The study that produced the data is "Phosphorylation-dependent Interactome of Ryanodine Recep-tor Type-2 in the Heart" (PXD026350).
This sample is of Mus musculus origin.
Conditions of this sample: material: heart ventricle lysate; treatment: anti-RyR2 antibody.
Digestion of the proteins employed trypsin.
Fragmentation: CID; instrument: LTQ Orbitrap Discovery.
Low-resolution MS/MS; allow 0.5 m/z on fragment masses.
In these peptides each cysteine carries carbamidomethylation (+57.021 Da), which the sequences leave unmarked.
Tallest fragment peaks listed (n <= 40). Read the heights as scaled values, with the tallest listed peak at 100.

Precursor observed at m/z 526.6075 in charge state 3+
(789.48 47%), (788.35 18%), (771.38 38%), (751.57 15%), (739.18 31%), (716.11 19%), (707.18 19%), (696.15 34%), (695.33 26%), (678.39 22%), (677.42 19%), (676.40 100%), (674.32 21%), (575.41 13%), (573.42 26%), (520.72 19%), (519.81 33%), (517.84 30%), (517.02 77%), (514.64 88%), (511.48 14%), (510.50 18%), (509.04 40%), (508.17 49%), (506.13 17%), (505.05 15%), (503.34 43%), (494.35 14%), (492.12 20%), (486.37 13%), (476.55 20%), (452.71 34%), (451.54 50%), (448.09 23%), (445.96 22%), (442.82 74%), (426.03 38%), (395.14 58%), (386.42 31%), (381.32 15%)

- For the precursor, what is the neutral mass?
  Computed: 1576.801 Da. Method: (m/z − 1.00728) × 3.

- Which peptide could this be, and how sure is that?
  {"GFKDLDLDTPSIEK": "firm"}

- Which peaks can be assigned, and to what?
  573.42	y5
674.32	y6
676.40	b6
503.34	b9^2
494.35	b9-H2O^2
395.14	y7^2 or b7^2
789.48	y7 or b7
677.42	b6 isotope

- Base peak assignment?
  Peak at m/z 676.40, assigned b6: the first 6 residues (GFKDLD), charge 1+.

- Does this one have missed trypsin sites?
  1, after K3.

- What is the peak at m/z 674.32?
  The ion at m/z 674.32 is y6, corresponding to the last 6 residues (TPSIEK), charge 1+.